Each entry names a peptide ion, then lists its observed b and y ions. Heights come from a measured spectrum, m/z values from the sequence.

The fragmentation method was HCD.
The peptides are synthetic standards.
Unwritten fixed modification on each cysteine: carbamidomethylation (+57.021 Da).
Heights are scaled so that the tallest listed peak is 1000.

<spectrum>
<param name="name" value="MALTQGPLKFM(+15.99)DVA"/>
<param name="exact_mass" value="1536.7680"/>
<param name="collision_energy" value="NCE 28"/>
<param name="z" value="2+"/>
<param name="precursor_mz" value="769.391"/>
<mz>189.123 203.085 304.150 316.169 417.217 451.186 470.768 544.302 545.275 561.287 598.254 602.297 611.810 617.820 675.333 699.349 724.867 726.349 812.433 839.433 936.486 940.528 993.507 1087.597 1121.566 1222.614 1234.632 1335.698 1349.659</mz>
<relInt>98 1000 73 600 359 26 10 26 145 16 53 112 15 33 247 17 9 186 75 19 251 60 457 73 59 176 39 32 93</relInt>
<annotation>"y2" "b2" "y3" "b3" "b4" "y4" "b9++" "b10++" "b5" "y10++" "y5" "b6" "y11++" "b11++" "b12++" "b7" "b13++" "y6" "b8" "y7" "y8" "b9" "y9" "b10" "y10" "y11" "b11" "y12" "b12"</annotation>
</spectrum>

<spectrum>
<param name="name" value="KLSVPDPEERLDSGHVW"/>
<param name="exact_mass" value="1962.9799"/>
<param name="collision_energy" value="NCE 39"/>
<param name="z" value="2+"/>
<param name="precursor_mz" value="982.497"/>
<mz>205.097 242.186 304.166 329.218 428.287 441.224 498.246 498.256 585.278 640.366 662.818 768.857 813.389 830.918 880.452 969.490 1098.533 1227.575 1324.628 1536.708</mz>
<relInt>140 258 80 187 250 70 31 31 64 106 44 26 32 77 30 102 243 27 1000 89</relInt>
<annotation>"y1" "b2" "y2" "b3" "b4" "y3" "y4" "b9++" "y5" "b6" "y11++" "y13++" "y7" "b15++" "b16++" "y8" "y9" "y10" "y11" "y13"</annotation>
</spectrum>

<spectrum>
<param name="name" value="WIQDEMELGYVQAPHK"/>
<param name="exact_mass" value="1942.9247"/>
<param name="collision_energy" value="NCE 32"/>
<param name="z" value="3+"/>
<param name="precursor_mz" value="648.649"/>
<mz>147.113 284.172 300.171 340.198 381.224 421.730 428.229 450.240 452.262 506.782 543.256 571.304 580.320 636.824 672.299 679.389 701.345 803.339 822.888 842.452 899.473 932.382 1012.557 1102.487 1141.600 1272.641 1401.683</mz>
<relInt>356 233 152 56 762 63 55 79 338 53 46 59 378 35 102 488 47 94 56 306 1000 126 290 80 102 61 33</relInt>
<annotation>"y1" "y2" "b2" "y6++" "y3" "y7++" "b3" "y8++" "y4" "y9++" "b4" "y10++" "y5" "y11++" "b5" "y6" "y12++" "b6" "y14++" "y7" "y8" "b7" "y9" "b9" "y10" "y11" "y12"</annotation>
</spectrum>

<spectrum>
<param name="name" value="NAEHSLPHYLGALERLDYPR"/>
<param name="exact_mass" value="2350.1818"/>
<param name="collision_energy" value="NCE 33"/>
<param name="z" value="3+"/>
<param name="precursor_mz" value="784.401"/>
<mz>175.119 186.087 272.172 315.130 410.227 435.235 443.712 452.189 525.244 539.221 550.262 595.320 651.862 652.305 663.346 733.394 801.923 819.447 850.449 886.417 906.991 950.507 958.984 1019.037 1083.558 1465.780</mz>
<relInt>64 86 41 75 27 498 12 110 12 149 7 26 29 61 9 77 87 10 1000 12 236 519 81 205 62 47</relInt>
<annotation>"y1" "b2" "y2" "b3" "y6++" "y3" "b8++" "b4" "b9++" "b5" "y4" "y10++" "y11++" "b6" "y5" "y12++" "y13++" "y6" "y14++" "b8" "y15++" "y16++" "b17++" "y17++" "y18++" "y12"</annotation>
</spectrum>

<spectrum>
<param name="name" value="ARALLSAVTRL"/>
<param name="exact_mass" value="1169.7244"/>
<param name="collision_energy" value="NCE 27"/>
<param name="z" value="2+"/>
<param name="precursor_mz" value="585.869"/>
<mz>132.102 228.146 288.203 299.183 389.251 488.319 520.322 525.351 559.356 612.383 646.388 683.420 759.472 782.488 872.556 883.536 943.594</mz>
<relInt>278 393 49 87 52 85 1000 82 147 68 452 249 328 466 248 169 794</relInt>
<annotation>"y1" "b2" "y2" "b3" "y3" "y4" "b10++" "b5" "y5" "b6" "y6" "b7" "y7" "b8" "y8" "b9" "y9"</annotation>
</spectrum>

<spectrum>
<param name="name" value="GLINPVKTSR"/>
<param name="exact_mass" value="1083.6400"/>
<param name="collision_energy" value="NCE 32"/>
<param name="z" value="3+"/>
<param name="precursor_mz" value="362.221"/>
<mz>171.113 175.119 246.150 262.151 284.197 295.685 344.211 363.199 398.240 401.233 457.775 491.294 495.293 514.317 590.362 687.415 801.458</mz>
<relInt>107 112 23 62 7 39 1000 314 6 267 75 668 6 5 269 866 68</relInt>
<annotation>"b2" "y1" "y4++" "y2" "b3" "y5++" "y6++" "y3" "b4" "y7++" "y8++" "y4" "b5" "y9++" "y5" "y6" "y7"</annotation>
</spectrum>

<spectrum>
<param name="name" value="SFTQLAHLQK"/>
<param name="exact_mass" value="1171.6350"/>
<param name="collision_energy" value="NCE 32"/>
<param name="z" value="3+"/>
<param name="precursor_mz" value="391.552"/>
<mz>147.113 235.108 263.161 275.171 298.679 336.155 355.221 388.255 469.775 525.314 596.352 709.436 837.494</mz>
<relInt>400 342 164 274 94 27 47 485 116 515 685 1000 86</relInt>
<annotation>"y1" "b2" "y4++" "y2" "y5++" "b3" "y6++" "y3" "y8++" "y4" "y5" "y6" "y7"</annotation>
</spectrum>

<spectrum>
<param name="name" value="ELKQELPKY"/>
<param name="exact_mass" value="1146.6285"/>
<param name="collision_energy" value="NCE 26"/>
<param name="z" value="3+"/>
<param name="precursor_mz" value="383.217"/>
<mz>182.081 204.118 243.134 260.660 310.176 314.669 389.211 407.229 453.258 483.785 499.287 509.800 520.313 628.330 649.356 741.414 777.414</mz>
<relInt>44 112 6 8 182 4 30 1000 50 9 39 25 52 77 14 2 8</relInt>
<annotation>"y1" "y3++" "b2" "y4++" "y2" "b5++" "y6++" "y3" "y7++" "b8++" "b4" "y8++" "y4" "b5" "y5" "b6" "y6"</annotation>
</spectrum>

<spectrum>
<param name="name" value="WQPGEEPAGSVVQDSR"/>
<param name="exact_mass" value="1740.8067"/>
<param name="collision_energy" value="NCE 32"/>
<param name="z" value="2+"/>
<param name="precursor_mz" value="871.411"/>
<mz>175.119 262.151 315.145 377.178 505.237 508.262 572.783 598.262 604.305 703.373 714.342 727.305 778.371 790.405 847.427 918.464 1015.517 1144.559 1273.602 1330.623 1427.676</mz>
<relInt>44 447 232 51 88 90 10 9 96 59 569 21 14 60 154 82 1000 147 38 103 651</relInt>
<annotation>"y1" "y2" "b2" "y3" "y4" "y10++" "y11++" "b5" "y5" "y6" "y14++" "b6" "y15++" "y7" "y8" "y9" "y10" "y11" "y12" "y13" "y14"</annotation>
</spectrum>

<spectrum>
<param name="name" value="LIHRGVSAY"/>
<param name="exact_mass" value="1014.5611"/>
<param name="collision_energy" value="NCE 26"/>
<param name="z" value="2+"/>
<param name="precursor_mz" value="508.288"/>
<mz>182.081 227.175 253.118 338.716 340.150 364.234 382.232 395.204 417.751 451.746 520.335 577.357 652.341 676.425 763.457 789.400 834.494 902.484</mz>
<relInt>330 160 137 76 89 72 235 1000 419 203 52 17 145 280 73 856 297 54</relInt>
<annotation>"y1" "b2" "y2" "b6++" "y3" "b3" "b7++" "y7++" "b8++" "y8++" "b4" "b5" "y6" "b6" "b7" "y7" "b8" "y8"</annotation>
</spectrum>